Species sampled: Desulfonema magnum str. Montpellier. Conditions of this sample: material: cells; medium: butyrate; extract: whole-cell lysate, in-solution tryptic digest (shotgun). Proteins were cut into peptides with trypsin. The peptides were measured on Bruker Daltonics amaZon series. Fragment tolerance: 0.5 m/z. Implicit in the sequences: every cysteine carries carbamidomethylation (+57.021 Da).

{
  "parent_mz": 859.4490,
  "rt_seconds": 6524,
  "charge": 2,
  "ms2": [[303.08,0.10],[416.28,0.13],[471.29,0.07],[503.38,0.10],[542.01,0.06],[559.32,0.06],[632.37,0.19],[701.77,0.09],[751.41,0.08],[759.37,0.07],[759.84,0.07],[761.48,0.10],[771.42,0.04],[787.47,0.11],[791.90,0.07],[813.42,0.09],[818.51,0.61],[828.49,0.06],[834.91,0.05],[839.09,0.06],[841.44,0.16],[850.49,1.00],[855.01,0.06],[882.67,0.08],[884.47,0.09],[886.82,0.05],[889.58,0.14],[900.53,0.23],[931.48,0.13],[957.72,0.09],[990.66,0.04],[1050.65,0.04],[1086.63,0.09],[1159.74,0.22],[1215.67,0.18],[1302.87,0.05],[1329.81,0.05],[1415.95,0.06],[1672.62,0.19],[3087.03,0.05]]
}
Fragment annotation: {"y2": 303.08, "y3": 416.28, "y4": 503.38, "y5": 632.37, "y6": 761.48, "y7": 818.51, "y8": 931.48, "y10": 1159.74, "y12": 1329.81, "b6": 559.32, "b8": 787.47, "b9": 900.53, "b10": 957.72, "b11": 1086.63, "b12": 1215.67, "b13": 1302.87, "b14": 1415.95, "b9-H2O": 882.67, "a8": 759.37, "precursor-H2O++": 850.49}
Proposed peptides: {"ITSSAVDLLGEESIQR": 0.99}
Mods: none
Calculated monoisotopic mass: 1716.8894 Da
Mass error: -3.5 ppm
Share of listed intensity explained: 70%
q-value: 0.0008
Protein: Serine protein kinase (prkA, A0A975GNY4)
Position in protein: 239-254
Taxon: Desulfonema magnum
Residues the ladder does not order: I1-S4, A5-V6, D7-L8, Q15-R16